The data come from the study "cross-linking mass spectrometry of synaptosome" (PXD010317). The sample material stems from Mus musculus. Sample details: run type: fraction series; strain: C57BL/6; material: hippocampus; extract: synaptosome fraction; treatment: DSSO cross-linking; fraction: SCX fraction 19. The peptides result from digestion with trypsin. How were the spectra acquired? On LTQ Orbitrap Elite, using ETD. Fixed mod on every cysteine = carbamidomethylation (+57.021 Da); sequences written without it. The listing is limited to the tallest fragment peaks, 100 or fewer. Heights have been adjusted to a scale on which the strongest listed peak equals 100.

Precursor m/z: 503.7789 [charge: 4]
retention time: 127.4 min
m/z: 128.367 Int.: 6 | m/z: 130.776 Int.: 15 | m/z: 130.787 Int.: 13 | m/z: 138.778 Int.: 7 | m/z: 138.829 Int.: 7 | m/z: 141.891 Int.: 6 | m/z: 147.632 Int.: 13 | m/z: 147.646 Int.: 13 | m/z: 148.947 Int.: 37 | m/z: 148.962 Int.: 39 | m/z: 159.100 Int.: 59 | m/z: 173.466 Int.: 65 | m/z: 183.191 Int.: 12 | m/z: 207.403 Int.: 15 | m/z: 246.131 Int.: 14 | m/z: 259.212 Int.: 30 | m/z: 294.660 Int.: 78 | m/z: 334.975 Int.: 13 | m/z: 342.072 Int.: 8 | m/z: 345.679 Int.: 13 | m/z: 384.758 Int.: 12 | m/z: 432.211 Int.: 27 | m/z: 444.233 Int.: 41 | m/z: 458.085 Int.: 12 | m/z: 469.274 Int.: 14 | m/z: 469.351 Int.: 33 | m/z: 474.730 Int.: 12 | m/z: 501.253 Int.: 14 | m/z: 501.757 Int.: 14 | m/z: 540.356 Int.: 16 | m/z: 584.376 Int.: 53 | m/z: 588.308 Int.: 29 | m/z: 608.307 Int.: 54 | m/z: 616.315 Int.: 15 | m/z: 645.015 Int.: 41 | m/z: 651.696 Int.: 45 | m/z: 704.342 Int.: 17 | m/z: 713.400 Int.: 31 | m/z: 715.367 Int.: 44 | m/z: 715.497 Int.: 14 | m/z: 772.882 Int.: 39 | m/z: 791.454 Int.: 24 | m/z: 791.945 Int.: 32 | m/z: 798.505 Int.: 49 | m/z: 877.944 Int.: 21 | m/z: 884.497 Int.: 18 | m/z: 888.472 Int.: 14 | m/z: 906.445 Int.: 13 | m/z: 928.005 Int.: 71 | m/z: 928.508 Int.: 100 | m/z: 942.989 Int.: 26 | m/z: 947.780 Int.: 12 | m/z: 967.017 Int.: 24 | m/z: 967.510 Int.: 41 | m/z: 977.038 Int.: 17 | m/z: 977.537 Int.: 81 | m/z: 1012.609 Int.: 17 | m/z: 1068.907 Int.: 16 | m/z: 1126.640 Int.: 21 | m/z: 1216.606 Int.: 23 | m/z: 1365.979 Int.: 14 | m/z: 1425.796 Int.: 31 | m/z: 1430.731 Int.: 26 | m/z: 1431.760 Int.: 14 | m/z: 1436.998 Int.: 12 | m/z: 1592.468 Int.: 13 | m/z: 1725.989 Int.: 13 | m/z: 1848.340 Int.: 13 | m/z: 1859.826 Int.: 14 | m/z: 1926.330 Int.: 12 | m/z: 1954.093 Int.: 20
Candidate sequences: {"IKIPDLTDVNAIDRWSR": 0.99}
Intensity explained: 54%
Bonds covered: 10 of 16
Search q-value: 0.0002
From protein: Gamma-aminobutyric acid receptor subunit beta-3 (Gabrb3, P63080)
Protein's organism: Mus musculus
Measured neutral mass: 2011.086 Da
Order taken from the database: I1-K2, I3-P4, L6-T7, D8-V9, A11-D13
Fragment ions:
159.100 z1
246.131 z2
259.212 c2
294.660 z4^2
432.211 z3
444.233 z7^2
469.351 c4
501.253 z8^2
501.757 z8^2 13C
584.376 c5
588.308 z4
608.307 z10^2
704.342 z5+H
713.400 c13^2
715.367 z12^2
772.882 z13^2
791.454 c14^2
798.505 c7
877.944 z15^2
884.497 c15^2
888.472 z7+H
928.005 c16^2
928.508 c16^2 13C
1012.609 c9
1126.640 c10
1216.606 z10+H
1425.796 c13
1430.731 z12+H